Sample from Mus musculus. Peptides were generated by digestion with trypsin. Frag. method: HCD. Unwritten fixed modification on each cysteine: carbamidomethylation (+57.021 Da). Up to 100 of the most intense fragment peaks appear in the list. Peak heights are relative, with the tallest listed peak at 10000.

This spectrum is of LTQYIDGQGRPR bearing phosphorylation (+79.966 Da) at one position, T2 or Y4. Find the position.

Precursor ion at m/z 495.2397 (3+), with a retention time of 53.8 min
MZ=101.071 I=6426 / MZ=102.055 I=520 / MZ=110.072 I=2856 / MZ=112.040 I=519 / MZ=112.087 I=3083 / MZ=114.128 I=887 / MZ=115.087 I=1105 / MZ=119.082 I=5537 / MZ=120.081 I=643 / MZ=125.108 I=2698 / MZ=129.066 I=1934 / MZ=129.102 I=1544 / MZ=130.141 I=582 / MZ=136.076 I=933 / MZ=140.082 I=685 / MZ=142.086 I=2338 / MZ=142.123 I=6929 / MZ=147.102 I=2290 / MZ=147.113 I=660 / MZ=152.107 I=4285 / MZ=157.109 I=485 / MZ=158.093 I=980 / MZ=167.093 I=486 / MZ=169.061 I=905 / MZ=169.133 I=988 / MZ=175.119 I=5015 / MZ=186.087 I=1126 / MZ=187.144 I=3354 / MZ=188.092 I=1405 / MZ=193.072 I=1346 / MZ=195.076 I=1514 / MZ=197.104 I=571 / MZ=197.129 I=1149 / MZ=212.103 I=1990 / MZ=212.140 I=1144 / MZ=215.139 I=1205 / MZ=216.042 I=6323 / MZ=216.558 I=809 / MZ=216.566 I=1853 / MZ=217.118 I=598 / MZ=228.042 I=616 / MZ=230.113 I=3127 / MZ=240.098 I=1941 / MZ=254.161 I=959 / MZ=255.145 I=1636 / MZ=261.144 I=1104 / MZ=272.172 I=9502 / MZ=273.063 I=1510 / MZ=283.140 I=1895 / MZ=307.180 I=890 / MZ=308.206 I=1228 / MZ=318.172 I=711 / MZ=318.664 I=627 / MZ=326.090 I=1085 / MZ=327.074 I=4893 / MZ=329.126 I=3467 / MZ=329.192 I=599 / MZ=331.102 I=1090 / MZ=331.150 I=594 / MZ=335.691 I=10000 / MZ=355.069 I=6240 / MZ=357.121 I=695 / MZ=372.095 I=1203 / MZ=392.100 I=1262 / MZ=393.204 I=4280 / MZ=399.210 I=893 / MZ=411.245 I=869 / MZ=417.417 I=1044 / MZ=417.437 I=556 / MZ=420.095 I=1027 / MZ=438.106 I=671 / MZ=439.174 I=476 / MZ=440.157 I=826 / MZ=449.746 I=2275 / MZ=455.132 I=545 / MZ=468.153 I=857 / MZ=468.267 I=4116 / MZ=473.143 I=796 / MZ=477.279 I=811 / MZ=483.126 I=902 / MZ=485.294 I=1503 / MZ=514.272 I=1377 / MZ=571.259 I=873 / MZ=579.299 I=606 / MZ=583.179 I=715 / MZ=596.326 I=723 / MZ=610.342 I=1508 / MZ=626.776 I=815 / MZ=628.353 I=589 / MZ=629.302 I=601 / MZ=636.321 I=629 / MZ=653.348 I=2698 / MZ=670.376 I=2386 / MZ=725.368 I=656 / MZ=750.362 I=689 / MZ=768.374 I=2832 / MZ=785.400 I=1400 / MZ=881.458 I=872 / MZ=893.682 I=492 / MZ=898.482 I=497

Take b_2 at 215.139 and y_9++ at 571.259: this evidence fits Y4 and not T2. It sits on Y4: LTQY[+79.9663]IDGQGRPR.

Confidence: fairly confident, 90%
Alternatives: LT[+79.9663]QYIDGQGRPR (doubtful, 10%)
Fragment annotation, assuming the first:
335.691  y_6++
272.172  y_2
101.071  immonium Q
216.042  immonium Y(ph)
175.119  y_1
393.204  y_7++
468.267  y_4-NH3
187.144  a_2
112.087  immonium R-NH3
768.374  y_7-NH3
653.348  y_6-NH3
670.376  y_6
449.746  y_8++
255.145  y_2-NH3
485.294  y_4
785.400  y_7
215.139  b_2
197.129  b_2-H2O
158.093  y_1-NH3
254.161  y_2-H2O
136.076  immonium Y
399.210  int(GQGR)
307.180  y_5++
571.259  y_9++
881.458  y_8-NH3
411.245  y_3-NH3
626.776  y_10-NH3++
473.143  int(TQY[+79.9663])
596.326  y_5-NH3
455.132  int(TQY[+79.9663]-H2O)
898.482  y_8
157.109  y_1-H2O